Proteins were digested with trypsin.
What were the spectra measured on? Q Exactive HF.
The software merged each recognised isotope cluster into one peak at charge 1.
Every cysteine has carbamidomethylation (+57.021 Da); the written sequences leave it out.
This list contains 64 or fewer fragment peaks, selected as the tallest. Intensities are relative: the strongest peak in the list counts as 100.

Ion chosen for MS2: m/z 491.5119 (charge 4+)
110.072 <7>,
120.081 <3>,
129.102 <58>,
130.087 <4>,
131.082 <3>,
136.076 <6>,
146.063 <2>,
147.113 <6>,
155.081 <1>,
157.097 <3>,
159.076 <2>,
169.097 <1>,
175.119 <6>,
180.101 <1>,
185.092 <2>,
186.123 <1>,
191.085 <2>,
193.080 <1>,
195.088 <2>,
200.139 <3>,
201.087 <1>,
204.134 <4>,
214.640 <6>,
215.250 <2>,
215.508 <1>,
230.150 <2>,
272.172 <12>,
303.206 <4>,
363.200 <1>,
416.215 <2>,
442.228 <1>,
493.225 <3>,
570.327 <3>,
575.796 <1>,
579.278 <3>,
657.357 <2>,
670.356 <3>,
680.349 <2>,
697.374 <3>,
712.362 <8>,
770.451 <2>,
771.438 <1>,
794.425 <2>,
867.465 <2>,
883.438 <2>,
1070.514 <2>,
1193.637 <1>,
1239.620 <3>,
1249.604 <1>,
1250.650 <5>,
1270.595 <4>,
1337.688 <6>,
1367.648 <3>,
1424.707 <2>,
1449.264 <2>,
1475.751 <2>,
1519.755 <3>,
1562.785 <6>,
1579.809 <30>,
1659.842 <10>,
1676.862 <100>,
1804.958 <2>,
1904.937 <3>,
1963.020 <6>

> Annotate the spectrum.
y(1) 175.12 | y(2) 272.17 | y(3)^2 214.64 | y(6) 697.37 | y(7) 794.43 | y(12) 1239.62 | y(15) 1579.81 | y(16) 1676.86 | y(17) 1804.96 | b(2) 159.08 | y(6)-17 680.35 | y(15)-17 1562.79 | y(16)-17 1659.84 | a(2) 131.08 | p 1963.02 | internal GP 155.08 | internal PS-28 157.10 | internal PS 185.09 | internal AK 200.14 | imm. F 120.08

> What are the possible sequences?
SAKPPSRPFGSGPPGDRPR, 99%

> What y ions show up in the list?
y1, y2, y3, y6, y7, y12, y15, y16 and y17.

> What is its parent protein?
Plectin/eS10 N-terminal domain-containing protein (LOC100825191, A0A0Q3KKK7), residues 138 to 156 (not unique: other genes encoding it, 1).

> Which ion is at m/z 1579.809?
m/z 1579.809, ion y(15), the last 15 residues (PSRPFGSGPPGDRPR), charge 1+.